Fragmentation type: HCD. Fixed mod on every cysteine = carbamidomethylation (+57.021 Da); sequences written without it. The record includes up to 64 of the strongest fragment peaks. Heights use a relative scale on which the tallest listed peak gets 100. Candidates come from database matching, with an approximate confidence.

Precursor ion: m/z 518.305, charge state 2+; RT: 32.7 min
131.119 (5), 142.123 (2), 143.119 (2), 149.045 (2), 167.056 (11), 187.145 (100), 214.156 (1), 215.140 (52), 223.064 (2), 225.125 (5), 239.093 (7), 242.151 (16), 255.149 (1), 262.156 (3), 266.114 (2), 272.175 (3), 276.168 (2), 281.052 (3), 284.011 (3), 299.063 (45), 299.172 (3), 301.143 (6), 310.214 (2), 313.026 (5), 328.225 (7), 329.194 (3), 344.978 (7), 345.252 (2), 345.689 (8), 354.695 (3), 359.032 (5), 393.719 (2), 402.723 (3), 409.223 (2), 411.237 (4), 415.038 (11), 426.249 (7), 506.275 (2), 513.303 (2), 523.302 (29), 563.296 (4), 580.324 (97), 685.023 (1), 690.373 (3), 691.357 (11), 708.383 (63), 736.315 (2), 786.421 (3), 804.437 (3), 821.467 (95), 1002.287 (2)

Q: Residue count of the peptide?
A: Residues: 10.

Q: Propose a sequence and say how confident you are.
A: TILQGPPGPR, probability 99%

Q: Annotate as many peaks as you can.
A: 272.175 = y2, 329.194 = y3, 426.249 = y4, 523.302 = y5, 262.156 = y5 2+, 580.324 = y6, 708.383 = y7, 354.695 = y7 2+, 821.467 = y8, 411.237 = y8 2+, 215.140 = b2, 328.225 = b3, 513.303 = b5, 255.149 = y2-NH3, 409.223 = y4-NH3, 506.275 = y5-NH3, 563.296 = y6-NH3, 691.357 = y7-NH3, 804.437 = y8-NH3, 402.723 = y8-NH3 2+, 310.214 = b3-H2O, 187.145 = a2, 214.156 = LQ-CO internal, 242.151 = LQ internal, 299.172 = LQG internal

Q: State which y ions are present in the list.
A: y2, y3, y4, y5, y6, y7 and y8.

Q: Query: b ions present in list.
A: b2, b3 and b5.

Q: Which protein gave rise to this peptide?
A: Collectin-12 (COLEC12, Q5KU26), residues 439 to 448.

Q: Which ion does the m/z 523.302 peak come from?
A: The identity of the m/z 523.302 peak is y5: the last 5 residues (PPGPR), charge 1+.